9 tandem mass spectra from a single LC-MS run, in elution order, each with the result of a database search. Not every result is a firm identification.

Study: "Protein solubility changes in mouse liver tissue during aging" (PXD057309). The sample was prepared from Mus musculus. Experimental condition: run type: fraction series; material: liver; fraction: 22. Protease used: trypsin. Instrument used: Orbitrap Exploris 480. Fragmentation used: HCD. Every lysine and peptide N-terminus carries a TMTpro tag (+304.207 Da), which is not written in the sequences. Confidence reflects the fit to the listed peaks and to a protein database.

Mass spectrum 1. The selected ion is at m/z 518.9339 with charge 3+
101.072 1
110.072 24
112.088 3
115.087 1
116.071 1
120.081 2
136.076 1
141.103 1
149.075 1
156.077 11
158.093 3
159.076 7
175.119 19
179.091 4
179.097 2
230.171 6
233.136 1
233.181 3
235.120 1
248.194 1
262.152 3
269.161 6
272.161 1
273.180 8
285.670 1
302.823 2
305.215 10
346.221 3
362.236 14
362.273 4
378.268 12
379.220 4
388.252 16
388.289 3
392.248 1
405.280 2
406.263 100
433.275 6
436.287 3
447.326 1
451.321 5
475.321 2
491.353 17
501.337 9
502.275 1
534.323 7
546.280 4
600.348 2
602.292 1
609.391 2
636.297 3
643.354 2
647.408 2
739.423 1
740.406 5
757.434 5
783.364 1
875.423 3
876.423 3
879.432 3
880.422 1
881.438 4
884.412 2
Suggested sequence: QHTTFSAESSR (prob. 85%)
Calculated mass: 1553.7759 Da
Backbone bonds with an ion: 7 of 10
Order taken from the database: S6-S9
What each peak is:
101.072 1 immonium Q
110.072 24 immonium H
112.088 3 immonium R-NH3
115.087 1 ?
116.071 1 ?
120.081 2 immonium F
136.076 1 ?
141.103 1 ?
149.075 1 ?
156.077 11 ?
158.093 3 y1-NH3+
159.076 7 ?
175.119 19 y1+
179.091 4 ?
179.097 2 ?
230.171 6 ?
233.136 1 ?
233.181 3 ?
235.120 1 ?
248.194 1 ?
262.152 3 y2+
269.161 6 ?
272.161 1 ?
273.180 8 ?
285.670 1 b2++
302.823 2 ?
305.215 10 tag ion
346.221 3 ?
362.236 14 ?
362.273 4 ?
378.268 12 ?
379.220 4 ?
388.252 16 ?
388.289 3 ?
392.248 1 ?
405.280 2 a1+
406.263 100 ?
433.275 6 b1+
436.287 3 ?
447.326 1 ?
451.321 5 ?
475.321 2 ?
491.353 17 ?
501.337 9 ?
502.275 1 ?
534.323 7 ?
546.280 4 ?
600.348 2 ?
602.292 1 ?
609.391 2 ?
636.297 3 y6+
643.354 2 ?
647.408 2 ?
739.423 1 ?
740.406 5 ?
757.434 5 ?
783.364 1 y7+
875.423 3 ?
876.423 3 ?
879.432 3 ?
880.422 1 ?
881.438 4 ?
884.412 2 y8+

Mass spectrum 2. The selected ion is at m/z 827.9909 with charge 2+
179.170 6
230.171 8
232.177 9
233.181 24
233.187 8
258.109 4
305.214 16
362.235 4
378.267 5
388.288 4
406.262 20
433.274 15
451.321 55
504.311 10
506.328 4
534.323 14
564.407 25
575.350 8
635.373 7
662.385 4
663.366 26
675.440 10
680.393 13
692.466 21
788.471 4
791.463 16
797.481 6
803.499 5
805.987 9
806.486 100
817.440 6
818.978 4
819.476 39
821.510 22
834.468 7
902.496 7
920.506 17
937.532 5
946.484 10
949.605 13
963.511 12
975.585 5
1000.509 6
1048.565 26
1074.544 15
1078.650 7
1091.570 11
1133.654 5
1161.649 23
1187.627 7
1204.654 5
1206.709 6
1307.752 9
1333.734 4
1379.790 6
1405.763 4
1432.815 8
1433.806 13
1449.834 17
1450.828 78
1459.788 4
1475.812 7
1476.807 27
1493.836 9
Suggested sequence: GQSRTEAGIK (prob. 60%)
What each peak is:
179.170 6 ?
230.171 8 ?
232.177 9 ?
233.181 24 ?
233.187 8 ?
258.109 4 internal-EAG
305.214 16 tag ion
362.235 4 b1+
378.267 5 ?
388.288 4 ?
406.262 20 ?
433.274 15 ?
451.321 55 y1+
504.311 10 ?
506.328 4 ?
534.323 14 ?
564.407 25 y2+
575.350 8 ?
635.373 7 ?
662.385 4 ?
663.366 26 ?
675.440 10 y4-NH3+
680.393 13 ?
692.466 21 y4+
788.471 4 ?
791.463 16 ?
797.481 6 ?
803.499 5 y5-H2O+
805.987 9 ?
806.486 100 ?
817.440 6 b5-NH3+
818.978 4 p-H2O++
819.476 39 p-NH3++
821.510 22 y5+
834.468 7 b5+
902.496 7 ?
920.506 17 ?
937.532 5 ?
946.484 10 b6-NH3+
949.605 13 ?
963.511 12 b6+
975.585 5 ?
1000.509 6 ?
1048.565 26 ?
1074.544 15 b8-NH3+
1078.650 7 y7+
1091.570 11 b8+
1133.654 5 ?
1161.649 23 ?
1187.627 7 b9-NH3+
1204.654 5 b9+
1206.709 6 ?
1307.752 9 ?
1333.734 4 ?
1379.790 6 ?
1405.763 4 ?
1432.815 8 ?
1433.806 13 ?
1449.834 17 ?
1450.828 78 ?
1459.788 4 ?
1475.812 7 ?
1476.807 27 ?
1493.836 9 ?

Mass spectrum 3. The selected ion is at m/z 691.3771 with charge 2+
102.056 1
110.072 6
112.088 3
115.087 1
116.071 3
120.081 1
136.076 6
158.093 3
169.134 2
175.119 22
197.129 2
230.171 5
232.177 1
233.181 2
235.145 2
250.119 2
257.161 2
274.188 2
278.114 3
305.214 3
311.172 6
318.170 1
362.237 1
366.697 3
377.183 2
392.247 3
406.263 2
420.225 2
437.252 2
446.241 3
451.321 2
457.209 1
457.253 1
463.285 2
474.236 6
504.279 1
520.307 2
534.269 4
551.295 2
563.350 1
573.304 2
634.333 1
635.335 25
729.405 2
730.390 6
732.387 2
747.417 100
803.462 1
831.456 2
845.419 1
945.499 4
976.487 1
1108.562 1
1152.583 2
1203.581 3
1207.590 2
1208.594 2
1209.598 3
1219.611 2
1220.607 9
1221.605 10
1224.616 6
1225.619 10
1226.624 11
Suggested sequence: TNDPNTLFR (prob. 60%)
What each peak is:
102.056 1 ?
110.072 6 ?
112.088 3 immonium R-NH3
115.087 1 ?
116.071 3 ?
120.081 1 immonium F
136.076 6 ?
158.093 3 y1-NH3+
169.134 2 ?
175.119 22 y1+
197.129 2 ?
230.171 5 ?
232.177 1 ?
233.181 2 ?
235.145 2 ?
250.119 2 ?
257.161 2 ?
274.188 2 ?
278.114 3 ?
305.214 3 tag ion
311.172 6 ?
318.170 1 ?
362.237 1 ?
366.697 3 ?
377.183 2 ?
392.247 3 ?
406.263 2 b1+
420.225 2 ?
437.252 2 ?
446.241 3 ?
451.321 2 ?
457.209 1 ?
457.253 1 ?
463.285 2 ?
474.236 6 ?
504.279 1 ?
520.307 2 b2+
534.269 4 ?
551.295 2 ?
563.350 1 ?
573.304 2 internal-PNTLF
634.333 1 ?
635.335 25 b3+
729.405 2 y6-H2O+
730.390 6 y6-NH3+
732.387 2 b4+
747.417 100 y6+
803.462 1 ?
831.456 2 ?
845.419 1 y7-NH3+
945.499 4 ?
976.487 1 y8+
1108.562 1 ?
1152.583 2 ?
1203.581 3 ?
1207.590 2 ?
1208.594 2 ?
1209.598 3 ?
1219.611 2 ?
1220.607 9 ?
1221.605 10 ?
1224.616 6 ?
1225.619 10 ?
1226.624 11 ?

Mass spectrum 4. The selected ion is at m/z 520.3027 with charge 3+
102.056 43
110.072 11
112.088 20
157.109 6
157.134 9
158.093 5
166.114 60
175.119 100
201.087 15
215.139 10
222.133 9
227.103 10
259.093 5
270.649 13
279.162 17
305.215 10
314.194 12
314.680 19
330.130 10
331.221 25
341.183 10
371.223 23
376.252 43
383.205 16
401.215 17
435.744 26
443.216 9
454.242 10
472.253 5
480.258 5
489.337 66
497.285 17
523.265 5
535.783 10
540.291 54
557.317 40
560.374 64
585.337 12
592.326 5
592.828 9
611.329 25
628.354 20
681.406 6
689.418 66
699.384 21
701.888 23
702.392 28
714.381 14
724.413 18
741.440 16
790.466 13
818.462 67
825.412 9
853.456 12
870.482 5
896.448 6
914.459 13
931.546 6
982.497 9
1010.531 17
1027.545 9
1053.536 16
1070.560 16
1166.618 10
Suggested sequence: no peptide assigned

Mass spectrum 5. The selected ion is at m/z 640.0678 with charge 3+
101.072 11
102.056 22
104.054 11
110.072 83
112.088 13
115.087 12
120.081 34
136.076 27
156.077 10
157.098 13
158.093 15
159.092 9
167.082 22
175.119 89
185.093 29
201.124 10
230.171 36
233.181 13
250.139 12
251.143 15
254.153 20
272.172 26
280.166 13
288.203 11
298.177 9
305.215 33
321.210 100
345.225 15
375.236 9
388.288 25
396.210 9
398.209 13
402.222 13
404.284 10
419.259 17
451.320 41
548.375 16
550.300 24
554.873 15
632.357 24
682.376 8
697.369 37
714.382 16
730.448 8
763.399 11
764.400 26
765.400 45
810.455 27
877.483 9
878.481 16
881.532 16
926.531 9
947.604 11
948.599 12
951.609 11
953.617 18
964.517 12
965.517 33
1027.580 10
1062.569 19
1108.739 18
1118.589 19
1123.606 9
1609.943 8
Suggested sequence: NMFLPQKK (prob. 70%)
What each peak is:
101.072 11 immonium Q
102.056 22 ?
104.054 11 immonium M
110.072 83 ?
112.088 13 ?
115.087 12 ?
120.081 34 immonium F
136.076 27 ?
156.077 10 ?
157.098 13 ?
158.093 15 ?
159.092 9 ?
167.082 22 ?
175.119 89 ?
185.093 29 ?
201.124 10 ?
230.171 36 ?
233.181 13 ?
250.139 12 ?
251.143 15 ?
254.153 20 ?
272.172 26 ?
280.166 13 ?
288.203 11 ?
298.177 9 ?
305.215 33 tag ion
321.210 100 ?
345.225 15 ?
375.236 9 ?
388.288 25 ?
396.210 9 ?
398.209 13 ?
402.222 13 ?
404.284 10 ?
419.259 17 b1+
451.320 41 y1+
548.375 16 ?
550.300 24 b2+
554.873 15 y4++
632.357 24 ?
682.376 8 ?
697.369 37 b3+
714.382 16 ?
730.448 8 ?
763.399 11 ?
764.400 26 ?
765.400 45 ?
810.455 27 b4+
877.483 9 ?
878.481 16 ?
881.532 16 ?
926.531 9 ?
947.604 11 ?
948.599 12 ?
951.609 11 ?
953.617 18 ?
964.517 12 ?
965.517 33 ?
1027.580 10 ?
1062.569 19 ?
1108.739 18 y4+
1118.589 19 ?
1123.606 9 ?
1609.943 8 ?

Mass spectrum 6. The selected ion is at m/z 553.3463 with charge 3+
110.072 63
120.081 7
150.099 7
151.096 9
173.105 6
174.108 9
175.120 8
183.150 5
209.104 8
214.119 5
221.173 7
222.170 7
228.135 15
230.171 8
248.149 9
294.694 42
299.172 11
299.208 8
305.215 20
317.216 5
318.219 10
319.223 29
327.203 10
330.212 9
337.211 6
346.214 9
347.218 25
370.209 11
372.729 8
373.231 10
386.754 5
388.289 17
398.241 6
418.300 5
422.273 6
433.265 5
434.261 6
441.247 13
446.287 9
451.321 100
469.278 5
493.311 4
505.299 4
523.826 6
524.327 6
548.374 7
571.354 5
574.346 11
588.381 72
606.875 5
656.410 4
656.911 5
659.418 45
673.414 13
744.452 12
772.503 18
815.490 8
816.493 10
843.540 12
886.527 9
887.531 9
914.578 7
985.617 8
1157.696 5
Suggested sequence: no reliable match

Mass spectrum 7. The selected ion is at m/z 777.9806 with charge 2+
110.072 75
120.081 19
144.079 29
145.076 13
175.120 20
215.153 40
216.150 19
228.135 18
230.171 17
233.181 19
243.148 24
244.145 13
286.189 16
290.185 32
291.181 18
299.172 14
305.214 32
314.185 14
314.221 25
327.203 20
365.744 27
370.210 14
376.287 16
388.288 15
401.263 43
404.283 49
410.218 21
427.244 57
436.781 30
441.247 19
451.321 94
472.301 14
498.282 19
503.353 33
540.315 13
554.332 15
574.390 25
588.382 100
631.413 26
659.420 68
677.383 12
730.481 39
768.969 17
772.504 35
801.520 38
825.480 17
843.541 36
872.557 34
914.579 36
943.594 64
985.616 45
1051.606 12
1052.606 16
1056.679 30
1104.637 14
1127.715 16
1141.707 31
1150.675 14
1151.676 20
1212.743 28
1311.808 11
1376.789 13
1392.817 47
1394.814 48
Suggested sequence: not identified

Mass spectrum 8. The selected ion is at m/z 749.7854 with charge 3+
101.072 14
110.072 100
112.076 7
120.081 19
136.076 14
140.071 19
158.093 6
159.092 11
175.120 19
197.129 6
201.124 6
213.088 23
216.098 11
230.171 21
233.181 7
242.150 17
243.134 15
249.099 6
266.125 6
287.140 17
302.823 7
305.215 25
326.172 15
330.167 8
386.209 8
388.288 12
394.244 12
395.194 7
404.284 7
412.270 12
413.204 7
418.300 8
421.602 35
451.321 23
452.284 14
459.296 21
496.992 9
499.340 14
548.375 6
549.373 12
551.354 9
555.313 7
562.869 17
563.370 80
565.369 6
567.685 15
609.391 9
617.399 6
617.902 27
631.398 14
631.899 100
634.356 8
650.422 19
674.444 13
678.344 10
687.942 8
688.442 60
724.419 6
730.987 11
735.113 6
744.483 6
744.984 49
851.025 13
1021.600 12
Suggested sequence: FLKQHLLPDLSSQL (prob. 85%)
Calculated mass: 2246.3284 Da
Backbone bonds with an ion: 8 of 13
Order taken from the database: P8-D9, L10-L14
What each peak is:
101.072 14 immonium Q
110.072 100 immonium H
112.076 7 ?
120.081 19 immonium F
136.076 14 ?
140.071 19 ?
158.093 6 ?
159.092 11 ?
175.120 19 ?
197.129 6 ?
201.124 6 internal-LS
213.088 23 internal-PD
216.098 11 internal-SQ
230.171 21 ?
233.181 7 ?
242.150 17 y2-H2O+
243.134 15 y2-NH3+
249.099 6 ?
266.125 6 internal-QH
287.140 17 ?
302.823 7 ?
305.215 25 tag ion
326.172 15 internal-LPD
330.167 8 y3-NH3+
386.209 8 ?
388.288 12 ?
394.244 12 ?
395.194 7 ?
404.284 7 ?
412.270 12 ?
413.204 7 internal-PDLS
418.300 8 ?
421.602 35 ?
451.321 23 ?
452.284 14 b1+
459.296 21 ?
496.992 9 ?
499.340 14 b3++
548.375 6 ?
549.373 12 ?
551.354 9 ?
555.313 7 ?
562.869 17 ?
563.370 80 b4++
565.369 6 b2+
567.685 15 ?
609.391 9 ?
617.399 6 ?
617.902 27 ?
631.398 14 ?
631.899 100 b5++
634.356 8 ?
650.422 19 ?
674.444 13 ?
678.344 10 ?
687.942 8 ?
688.442 60 b6++
724.419 6 ?
730.987 11 ?
735.113 6 ?
744.483 6 ?
744.984 49 b7++
851.025 13 b9++
1021.600 12 ?

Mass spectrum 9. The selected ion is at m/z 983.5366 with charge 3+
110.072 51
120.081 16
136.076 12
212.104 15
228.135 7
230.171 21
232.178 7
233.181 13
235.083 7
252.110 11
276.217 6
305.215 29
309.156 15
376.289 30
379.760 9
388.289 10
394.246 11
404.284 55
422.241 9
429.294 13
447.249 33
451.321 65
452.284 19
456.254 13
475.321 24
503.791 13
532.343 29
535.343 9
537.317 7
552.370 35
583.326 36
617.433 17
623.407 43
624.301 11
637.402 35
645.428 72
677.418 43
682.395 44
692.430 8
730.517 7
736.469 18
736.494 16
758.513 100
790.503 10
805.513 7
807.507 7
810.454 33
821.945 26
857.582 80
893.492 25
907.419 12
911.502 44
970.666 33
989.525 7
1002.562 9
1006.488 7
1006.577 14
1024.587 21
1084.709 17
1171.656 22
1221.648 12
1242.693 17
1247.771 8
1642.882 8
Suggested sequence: FMVQTIFAPPNISDM[+15.9949]EAVWK (prob. 90%)
Calculated mass: 2947.5473 Da
Backbone bonds with an ion: 12 of 19
Order taken from the database: P9-E16
What each peak is:
110.072 51 ?
120.081 16 immonium F
136.076 12 ?
212.104 15 ?
228.135 7 ?
230.171 21 ?
232.178 7 ?
233.181 13 ?
235.083 7 ?
252.110 11 ?
276.217 6 ?
305.215 29 tag ion
309.156 15 internal-PPN
376.289 30 ?
379.760 9 ?
388.289 10 ?
394.246 11 ?
404.284 55 ?
422.241 9 internal-PPNI
429.294 13 ?
447.249 33 ?
451.321 65 y1+
452.284 19 b1+
456.254 13 ?
475.321 24 ?
503.791 13 ?
532.343 29 ?
535.343 9 ?
537.317 7 ?
552.370 35 ?
583.326 36 b2+
617.433 17 ?
623.407 43 ?
624.301 11 internal-PPNISD
637.402 35 y2+
645.428 72 ?
677.418 43 ?
682.395 44 b3+
692.430 8 ?
730.517 7 ?
736.469 18 y3+
736.494 16 ?
758.513 100 ?
790.503 10 ?
805.513 7 ?
807.507 7 y4+
810.454 33 b4+
821.945 26 ?
857.582 80 ?
893.492 25 b5-H2O+
907.419 12 ?
911.502 44 b5+
970.666 33 ?
989.525 7 ?
1002.562 9 ?
1006.488 7 ?
1006.577 14 b6-H2O+
1024.587 21 b6+
1084.709 17 ?
1171.656 22 b7+
1221.648 12 y8-CH4SO+
1242.693 17 b8+
1247.771 8 ?
1642.882 8 y12-CH4SO+